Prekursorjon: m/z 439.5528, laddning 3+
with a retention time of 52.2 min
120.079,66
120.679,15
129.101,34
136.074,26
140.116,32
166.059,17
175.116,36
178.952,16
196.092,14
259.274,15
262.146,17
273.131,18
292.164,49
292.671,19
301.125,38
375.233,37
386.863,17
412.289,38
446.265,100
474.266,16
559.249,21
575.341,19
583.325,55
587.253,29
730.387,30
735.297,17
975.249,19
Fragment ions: 446.265: y4+, 120.079: imm F, 583.325: y5+, 292.164: y5++, 301.125: b2+, 375.233: y3+, 175.116: y1+, 730.387: y6+, 587.253: b5+, 136.074: imm Y, 273.131: a2+, 262.146: y2+
First choice: HYTNAFHALSR
Certainty: 99%
Lower-ranked matches: nothing close
Chemical formula: C59H85N19O16 | Mass error: -4.2 ppm | Bond coverage: 7 of 10

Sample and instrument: Conditions of this sample: organism: Nicotiana benthamiana. Cleaved with trypsin. These are HCD spectra acquired on Orbitrap Exploris 480.